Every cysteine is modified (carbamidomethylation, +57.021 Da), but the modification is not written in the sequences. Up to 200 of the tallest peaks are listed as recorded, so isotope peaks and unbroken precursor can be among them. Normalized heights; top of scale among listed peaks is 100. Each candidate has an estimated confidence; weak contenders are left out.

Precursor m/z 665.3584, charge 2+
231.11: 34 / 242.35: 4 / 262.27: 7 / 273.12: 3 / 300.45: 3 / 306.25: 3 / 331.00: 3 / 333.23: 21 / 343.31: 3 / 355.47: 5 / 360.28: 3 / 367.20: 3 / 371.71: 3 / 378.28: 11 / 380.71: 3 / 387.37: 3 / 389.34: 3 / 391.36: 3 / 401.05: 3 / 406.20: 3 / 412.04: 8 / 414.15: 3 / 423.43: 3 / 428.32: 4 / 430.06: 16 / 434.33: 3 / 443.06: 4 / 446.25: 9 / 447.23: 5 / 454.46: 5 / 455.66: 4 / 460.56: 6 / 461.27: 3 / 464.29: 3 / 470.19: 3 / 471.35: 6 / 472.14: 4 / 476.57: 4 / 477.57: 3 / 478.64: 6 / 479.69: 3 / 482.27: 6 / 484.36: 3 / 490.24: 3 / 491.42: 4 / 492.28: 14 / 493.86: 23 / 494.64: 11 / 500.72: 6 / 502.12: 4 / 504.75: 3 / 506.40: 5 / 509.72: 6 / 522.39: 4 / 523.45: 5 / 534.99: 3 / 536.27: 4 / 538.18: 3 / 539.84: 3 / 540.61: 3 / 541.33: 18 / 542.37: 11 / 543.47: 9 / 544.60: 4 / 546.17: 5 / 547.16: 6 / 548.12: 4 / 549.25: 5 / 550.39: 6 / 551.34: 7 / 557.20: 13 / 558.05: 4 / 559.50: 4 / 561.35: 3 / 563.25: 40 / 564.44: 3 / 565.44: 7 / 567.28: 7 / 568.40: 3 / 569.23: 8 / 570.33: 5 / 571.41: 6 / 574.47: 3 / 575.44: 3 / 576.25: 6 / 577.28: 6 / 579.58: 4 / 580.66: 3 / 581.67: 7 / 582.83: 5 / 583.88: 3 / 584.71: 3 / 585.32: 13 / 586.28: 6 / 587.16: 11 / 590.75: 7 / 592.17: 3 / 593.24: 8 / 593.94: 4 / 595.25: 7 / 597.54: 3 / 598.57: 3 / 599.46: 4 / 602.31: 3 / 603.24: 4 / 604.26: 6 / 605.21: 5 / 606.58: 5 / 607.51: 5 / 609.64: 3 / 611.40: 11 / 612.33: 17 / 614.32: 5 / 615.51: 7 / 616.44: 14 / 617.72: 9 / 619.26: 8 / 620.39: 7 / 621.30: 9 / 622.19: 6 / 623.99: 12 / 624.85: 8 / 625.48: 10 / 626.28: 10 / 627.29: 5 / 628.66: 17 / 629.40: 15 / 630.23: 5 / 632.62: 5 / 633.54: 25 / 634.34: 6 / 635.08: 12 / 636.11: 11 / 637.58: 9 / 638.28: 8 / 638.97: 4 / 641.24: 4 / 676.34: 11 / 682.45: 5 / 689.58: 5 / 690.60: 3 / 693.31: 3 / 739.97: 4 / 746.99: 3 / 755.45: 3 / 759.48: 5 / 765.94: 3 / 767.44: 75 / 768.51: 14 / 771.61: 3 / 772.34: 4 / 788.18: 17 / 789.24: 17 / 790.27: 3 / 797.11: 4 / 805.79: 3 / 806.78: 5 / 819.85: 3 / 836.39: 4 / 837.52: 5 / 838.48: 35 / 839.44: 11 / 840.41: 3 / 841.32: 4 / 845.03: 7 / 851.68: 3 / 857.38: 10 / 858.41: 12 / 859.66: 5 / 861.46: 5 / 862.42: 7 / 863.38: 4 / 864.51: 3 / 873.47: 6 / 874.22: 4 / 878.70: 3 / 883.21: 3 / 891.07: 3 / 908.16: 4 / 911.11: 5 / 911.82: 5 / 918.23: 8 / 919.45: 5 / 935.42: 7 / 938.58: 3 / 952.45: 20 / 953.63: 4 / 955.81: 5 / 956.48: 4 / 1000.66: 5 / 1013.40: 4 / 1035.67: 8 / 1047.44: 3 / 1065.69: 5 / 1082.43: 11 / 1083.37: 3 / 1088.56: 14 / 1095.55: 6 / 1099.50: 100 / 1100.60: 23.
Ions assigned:
231.11 → y2 +PD
378.28 → y3 +M[Oxidation]
492.28 → y4 +N
563.25 → y5 +A
676.34 → y6 +L
918.23 → y8 +EL
1088.56 → y10 +VA
412.04 → b4
541.33 → b5 +E
767.44 → b7 +LL
838.48 → b8 +A
952.45 → b9 +N
1099.50 → b10 +M[Oxidation]
564.44 → y5 isotope
768.51 → b7 isotope
839.44 → b8 isotope
953.63 → b9 isotope
1100.60 → b10 isotope
Putative peptide: IKVAELLANM[Oxidation]PD (confidence 99%)
Modifications: oxidation on M10
Chemical formula: C58H100N14O19S
Mass error: +0.9 ppm
Cleavages seen: 8 of 11
Protein: Ryanodine receptor 2 (Ryr2, E9Q401)
Protein positions: 4324-4335
Taxon: Mus musculus
Specificity: one end was not made by the enzyme
Residues whose order the peaks leave open: I1-K2, V3-A4, P11-D12

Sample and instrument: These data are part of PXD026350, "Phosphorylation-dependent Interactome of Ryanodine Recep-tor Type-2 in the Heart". organism=Mus musculus. The sample: material: heart ventricle lysate; treatment: anti-RyR2 antibody. The sample was digested using trypsin. The peptide ions were fragmented by CID; the mass spectrometer was LTQ Orbitrap Discovery. Fragments were measured at unit resolution, so match them within 0.5 m/z.